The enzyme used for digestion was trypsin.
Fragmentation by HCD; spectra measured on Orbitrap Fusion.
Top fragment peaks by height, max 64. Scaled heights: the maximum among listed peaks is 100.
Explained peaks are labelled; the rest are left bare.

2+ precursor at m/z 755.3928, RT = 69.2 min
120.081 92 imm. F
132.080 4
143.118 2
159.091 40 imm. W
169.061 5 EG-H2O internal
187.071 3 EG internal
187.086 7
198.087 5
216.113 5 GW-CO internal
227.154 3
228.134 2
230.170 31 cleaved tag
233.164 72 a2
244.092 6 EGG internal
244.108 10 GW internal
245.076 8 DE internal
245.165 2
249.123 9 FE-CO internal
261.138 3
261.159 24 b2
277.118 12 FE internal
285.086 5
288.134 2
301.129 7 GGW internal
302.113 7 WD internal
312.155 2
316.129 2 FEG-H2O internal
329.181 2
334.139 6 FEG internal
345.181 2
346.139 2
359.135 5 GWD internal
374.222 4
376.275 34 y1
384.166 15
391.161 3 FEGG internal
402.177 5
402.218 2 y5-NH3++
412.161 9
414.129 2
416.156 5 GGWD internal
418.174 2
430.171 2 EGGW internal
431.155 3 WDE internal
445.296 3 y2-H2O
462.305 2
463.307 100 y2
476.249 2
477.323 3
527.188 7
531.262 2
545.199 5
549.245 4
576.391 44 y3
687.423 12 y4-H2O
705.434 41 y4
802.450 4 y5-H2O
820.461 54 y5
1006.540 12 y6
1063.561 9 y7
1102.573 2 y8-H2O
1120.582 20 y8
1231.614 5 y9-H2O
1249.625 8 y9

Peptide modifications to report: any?
Yes, the peptide has a TMT 6/10/11-plex tag on K11.

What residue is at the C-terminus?
That is lysine (K).

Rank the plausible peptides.
LFEGGWDEISK(tmt)
Conf.: 0.99

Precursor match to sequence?
The error is -0.2 ppm, given a calculated m/z of 755.3930.

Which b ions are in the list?
b2.